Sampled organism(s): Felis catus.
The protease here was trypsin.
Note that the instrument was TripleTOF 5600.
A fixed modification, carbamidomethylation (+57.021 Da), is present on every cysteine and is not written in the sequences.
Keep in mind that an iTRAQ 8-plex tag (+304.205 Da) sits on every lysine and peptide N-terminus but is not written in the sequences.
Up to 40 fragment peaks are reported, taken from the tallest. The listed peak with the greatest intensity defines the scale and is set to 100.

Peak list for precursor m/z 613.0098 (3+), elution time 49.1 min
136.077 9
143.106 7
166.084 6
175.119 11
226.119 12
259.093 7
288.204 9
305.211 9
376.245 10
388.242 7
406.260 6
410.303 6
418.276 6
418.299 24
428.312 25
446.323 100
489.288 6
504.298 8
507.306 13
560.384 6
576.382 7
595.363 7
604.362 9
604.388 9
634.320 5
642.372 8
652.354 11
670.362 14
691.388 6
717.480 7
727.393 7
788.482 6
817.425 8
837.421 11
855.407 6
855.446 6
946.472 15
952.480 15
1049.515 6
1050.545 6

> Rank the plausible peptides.
IWLAPPQFYEIR
Confidence: 99%

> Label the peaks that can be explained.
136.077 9 immonium Y
143.106 7 none
166.084 6 none
175.119 11 y1
226.119 12 none
259.093 7 none
288.204 9 y2
305.211 9 whole tag
376.245 10 none
388.242 7 none
406.260 6 none
410.303 6 none
418.276 6 none
418.299 24 b1
428.312 25 none
446.323 100 none
489.288 6 none
504.298 8 none
507.306 13 none
560.384 6 none
576.382 7 a2
595.363 7 none
604.362 9 none
604.388 9 none
634.320 5 none
642.372 8 none
652.354 11 none
670.362 14 none
691.388 6 none
717.480 7 none
727.393 7 none
788.482 6 b4
817.425 8 none
837.421 11 y6-H2O
855.407 6 none
855.446 6 y6
946.472 15 none
952.480 15 y7
1049.515 6 none
1050.545 6 none